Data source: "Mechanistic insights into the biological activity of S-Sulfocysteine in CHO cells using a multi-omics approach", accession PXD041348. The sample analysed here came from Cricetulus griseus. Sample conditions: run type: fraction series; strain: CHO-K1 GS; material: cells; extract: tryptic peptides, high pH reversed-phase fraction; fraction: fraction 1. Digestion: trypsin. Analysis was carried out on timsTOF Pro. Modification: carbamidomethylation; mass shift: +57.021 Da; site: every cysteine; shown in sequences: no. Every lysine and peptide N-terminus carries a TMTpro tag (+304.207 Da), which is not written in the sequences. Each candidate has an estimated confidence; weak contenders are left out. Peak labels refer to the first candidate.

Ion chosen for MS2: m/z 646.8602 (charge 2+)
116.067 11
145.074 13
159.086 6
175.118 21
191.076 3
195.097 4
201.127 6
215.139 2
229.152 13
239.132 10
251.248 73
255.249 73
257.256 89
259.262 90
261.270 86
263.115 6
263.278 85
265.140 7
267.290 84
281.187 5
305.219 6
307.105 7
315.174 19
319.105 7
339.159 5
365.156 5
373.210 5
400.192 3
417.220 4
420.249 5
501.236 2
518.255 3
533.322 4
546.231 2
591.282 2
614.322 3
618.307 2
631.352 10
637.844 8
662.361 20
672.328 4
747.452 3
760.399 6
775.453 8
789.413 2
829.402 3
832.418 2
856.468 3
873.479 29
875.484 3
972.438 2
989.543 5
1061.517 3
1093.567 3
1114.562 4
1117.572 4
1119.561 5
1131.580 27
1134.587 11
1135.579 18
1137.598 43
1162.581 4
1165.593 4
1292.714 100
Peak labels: y1+ = 175.118 | y3+ = 417.220 | y5+ = 631.352 | y6+ = 760.399 | y7+ = 873.479 | b1+ = 420.249 | b2+ = 533.322 | b3+ = 662.361 | b4+ = 775.453 | y3-NH3+ = 400.192 | y4-NH3+ = 501.236 | y5-NH3+ = 614.322 | y7-NH3+ = 856.468 | a4+ = 747.452 | prec-H2O++ = 637.844 | prec+ = 1292.714
Candidates:
#1 DLELTNQR, probability 90%
Mods: only the fixed ones
Formula: C48[13C]7H94N14[15N]2O19
Monoisotopic mass: 1291.7057 Da
Mass error: +0.1 ppm
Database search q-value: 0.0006
Protein match: Cerebellar degeneration-related protein 2-like isoform X2 (Cdr2l, A0A9J7GDP3)
Protein positions: 93-100
Taxon: Cricetulus griseus
Precursor neutral mass: 1291.706 Da